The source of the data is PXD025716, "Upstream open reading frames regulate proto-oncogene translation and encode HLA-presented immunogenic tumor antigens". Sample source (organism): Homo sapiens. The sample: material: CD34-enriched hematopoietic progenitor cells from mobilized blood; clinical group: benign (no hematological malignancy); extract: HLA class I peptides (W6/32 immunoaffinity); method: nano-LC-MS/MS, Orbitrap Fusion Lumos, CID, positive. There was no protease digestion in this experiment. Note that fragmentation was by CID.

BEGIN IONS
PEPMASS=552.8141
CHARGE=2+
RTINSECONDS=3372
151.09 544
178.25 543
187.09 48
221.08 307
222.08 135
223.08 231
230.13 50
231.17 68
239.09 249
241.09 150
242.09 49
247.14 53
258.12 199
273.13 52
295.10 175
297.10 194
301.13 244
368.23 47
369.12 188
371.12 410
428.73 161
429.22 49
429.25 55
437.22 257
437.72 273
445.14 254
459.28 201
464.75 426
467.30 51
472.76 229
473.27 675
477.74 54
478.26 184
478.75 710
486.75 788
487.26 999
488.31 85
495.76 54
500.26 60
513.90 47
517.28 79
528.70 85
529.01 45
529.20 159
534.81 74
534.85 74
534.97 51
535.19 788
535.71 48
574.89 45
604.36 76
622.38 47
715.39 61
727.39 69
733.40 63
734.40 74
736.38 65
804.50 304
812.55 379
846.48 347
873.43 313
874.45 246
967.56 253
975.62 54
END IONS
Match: HYAKLNFVI
Confidence: 0.99
Elemental formula: C54H81N13O12
Monoisotopic mass: 1103.6128 Da
Bond coverage: 6 of 8
Source protein: Zinc finger MYM-type protein 1 (ZMYM1, Q5SVZ6)
Residues: 1032-1040
Species: Homo sapiens
Neutral mass: 1103.614 Da
Residues whose order the peaks leave open: A3-K4, L5-N6
Assigned peaks:
231.17,y(2)
273.13,a(2)
301.13,b(2)
428.73,b(7)-H2O++
429.22,b(7)-NH3++
478.26,b(8)-H2O++
478.75,b(8)-NH3++
487.26,b(8)++
500.26,b(4)
727.39,b(6)
804.50,y(7)
874.45,b(7)
967.56,y(8)